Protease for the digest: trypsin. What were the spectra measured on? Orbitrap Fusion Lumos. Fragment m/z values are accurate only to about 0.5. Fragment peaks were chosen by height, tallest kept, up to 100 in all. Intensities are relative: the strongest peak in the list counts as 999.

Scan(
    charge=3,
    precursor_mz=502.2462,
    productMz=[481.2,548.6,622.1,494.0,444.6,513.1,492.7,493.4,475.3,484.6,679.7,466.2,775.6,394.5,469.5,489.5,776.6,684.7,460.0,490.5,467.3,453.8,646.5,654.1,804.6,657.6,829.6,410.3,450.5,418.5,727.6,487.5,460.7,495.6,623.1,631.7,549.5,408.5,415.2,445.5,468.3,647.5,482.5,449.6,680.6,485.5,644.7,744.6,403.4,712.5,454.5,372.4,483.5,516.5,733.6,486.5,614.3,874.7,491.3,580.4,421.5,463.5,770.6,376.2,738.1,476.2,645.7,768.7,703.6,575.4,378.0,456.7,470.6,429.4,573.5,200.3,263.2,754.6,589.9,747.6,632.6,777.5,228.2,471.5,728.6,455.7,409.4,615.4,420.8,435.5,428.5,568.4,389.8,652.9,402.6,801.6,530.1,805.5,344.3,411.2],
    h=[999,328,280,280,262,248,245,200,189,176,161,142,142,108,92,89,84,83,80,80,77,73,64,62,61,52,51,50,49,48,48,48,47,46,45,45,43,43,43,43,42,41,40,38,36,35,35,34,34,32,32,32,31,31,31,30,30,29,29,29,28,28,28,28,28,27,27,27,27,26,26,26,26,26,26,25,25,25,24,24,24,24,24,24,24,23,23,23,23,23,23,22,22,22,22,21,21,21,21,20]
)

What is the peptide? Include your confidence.
M[+15.9949]DM[+15.9949]AGGRPNPVSIK
Probability: 99%
Alternatives: none found

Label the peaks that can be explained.
481.2 b4, 548.6 y11++, 622.1 y12++, 513.1 y10++, 475.3 y9-H2O++, 484.6 y9++, 679.7 y13++ or b13++